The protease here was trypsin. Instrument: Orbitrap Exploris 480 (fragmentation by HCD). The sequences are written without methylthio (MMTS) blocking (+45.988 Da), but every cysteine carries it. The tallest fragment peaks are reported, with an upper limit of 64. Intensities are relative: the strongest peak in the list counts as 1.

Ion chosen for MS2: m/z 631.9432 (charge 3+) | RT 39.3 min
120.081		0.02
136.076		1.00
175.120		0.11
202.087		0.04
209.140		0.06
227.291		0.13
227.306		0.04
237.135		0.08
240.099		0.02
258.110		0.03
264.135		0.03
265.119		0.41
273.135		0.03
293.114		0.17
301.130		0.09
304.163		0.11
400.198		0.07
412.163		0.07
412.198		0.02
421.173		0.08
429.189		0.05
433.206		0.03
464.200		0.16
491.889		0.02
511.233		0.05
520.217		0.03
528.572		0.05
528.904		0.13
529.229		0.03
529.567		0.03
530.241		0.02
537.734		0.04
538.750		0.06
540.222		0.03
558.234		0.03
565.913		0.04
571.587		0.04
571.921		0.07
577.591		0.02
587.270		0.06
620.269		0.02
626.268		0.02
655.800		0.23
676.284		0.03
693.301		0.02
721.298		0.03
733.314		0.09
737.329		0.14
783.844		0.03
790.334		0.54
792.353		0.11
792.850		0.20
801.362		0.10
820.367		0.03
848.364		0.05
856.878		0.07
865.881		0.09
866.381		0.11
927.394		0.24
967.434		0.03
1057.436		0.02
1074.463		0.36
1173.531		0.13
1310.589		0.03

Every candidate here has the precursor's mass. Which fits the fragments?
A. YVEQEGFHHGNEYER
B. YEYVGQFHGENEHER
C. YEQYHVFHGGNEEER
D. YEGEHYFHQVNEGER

C: YEQYHVFHGGNEEER. Matched fragment ions of the b and y series: 3 for A, 5 for B, 21 for C and 5 for D.

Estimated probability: 0.99
Peak identities: 120.081 immonium F | 136.076 immonium Y | 175.120 y1 | 209.140 int(HV-CO) | 237.135 int(HV) | 240.099 int(EQ-H2O) | 258.110 int(EQ) | 265.119 a2 | 273.135 int(YH-CO) | 293.114 b2 | 301.130 int(YH) | 304.163 y2 | 400.198 int(YHV) | 421.173 b3 | 429.189 int(QYH) | 433.206 y3 | 464.200 y8^2 | 491.889 y12^3 | 537.734 y9^2 | 558.234 int(EQYH) | 577.591 y14^3 | 587.270 y10^2 | 626.268 parent-NH3^3 | 655.800 y11^2 | 693.301 a5 | 721.298 b5 | 733.314 y6 | 737.329 y12^2 | 790.334 y7 | 792.353 y13-H2O^2 | 792.850 y13-NH3^2 | 801.362 y13^2 | 820.367 b6 | 856.878 y14-H2O^2 | 865.881 y14^2 | 866.381 y14^2+i | 927.394 y8 | 967.434 b7 | 1057.436 y9-NH3 | 1074.463 y9 | 1173.531 y10 | 1310.589 y11